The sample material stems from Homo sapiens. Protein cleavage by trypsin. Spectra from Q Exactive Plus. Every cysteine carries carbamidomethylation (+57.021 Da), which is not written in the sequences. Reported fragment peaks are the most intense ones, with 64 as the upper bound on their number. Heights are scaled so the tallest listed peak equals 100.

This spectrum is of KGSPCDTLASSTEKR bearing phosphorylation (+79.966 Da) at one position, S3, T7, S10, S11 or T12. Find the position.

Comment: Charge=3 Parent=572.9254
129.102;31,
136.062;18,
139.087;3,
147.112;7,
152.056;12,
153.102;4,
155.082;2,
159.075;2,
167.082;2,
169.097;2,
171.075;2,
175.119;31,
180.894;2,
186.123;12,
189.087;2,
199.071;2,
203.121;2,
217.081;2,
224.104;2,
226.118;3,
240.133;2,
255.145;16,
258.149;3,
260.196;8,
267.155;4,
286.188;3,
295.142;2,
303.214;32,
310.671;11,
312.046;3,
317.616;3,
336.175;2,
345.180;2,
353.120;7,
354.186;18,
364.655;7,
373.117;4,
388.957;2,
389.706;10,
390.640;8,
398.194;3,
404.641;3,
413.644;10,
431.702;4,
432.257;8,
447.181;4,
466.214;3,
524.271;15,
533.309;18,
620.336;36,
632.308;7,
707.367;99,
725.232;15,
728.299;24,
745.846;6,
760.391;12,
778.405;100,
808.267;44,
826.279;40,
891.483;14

ion(s): b3 at 353.120 and b6 at 725.232 | fits: S3 | does not fit: T7. The assignment to S3 agrees with y6 at 707.367, y7 at 778.405 and b7 at 826.279, while the assignment to S10 does not. Supporting ion data: y6 at 707.367, y7 at 778.405 and b7 at 826.279. Fit: S3, not S11. With the modification at S3, the peptide reads KGS[Phospho]PCDTLASSTEKR.

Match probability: 99%
Identified fragments: int AS = 159.075, b2-NH3 = 169.097, int ST-H2O = 171.075, y1 = 175.119, b2 = 186.123, int ST = 189.087, int DT-H2O = 199.071, int DT = 217.081, b3-H3PO4 = 255.145, y4-H2O^2+ = 258.149, y4^2+ = 267.155, y2-NH3 = 286.188, y2 = 303.214, y5^2+ = 310.671, y6-H2O^2+ = 345.180, b3 = 353.120, y6^2+ = 354.186, b7-H3PO4^2+ = 364.655, int PCD = 373.117, y7^2+ = 389.706, b7-H2O^2+ = 404.641, b7^2+ = 413.644, y3 = 432.257, y4 = 533.309, y5 = 620.336, y6 = 707.367, b6 = 725.232, b7-H3PO4 = 728.299, y14-H3PO4^2+ = 745.846, y7-H2O = 760.391, y7 = 778.405, b7-H2O = 808.267, b7 = 826.279, y8 = 891.483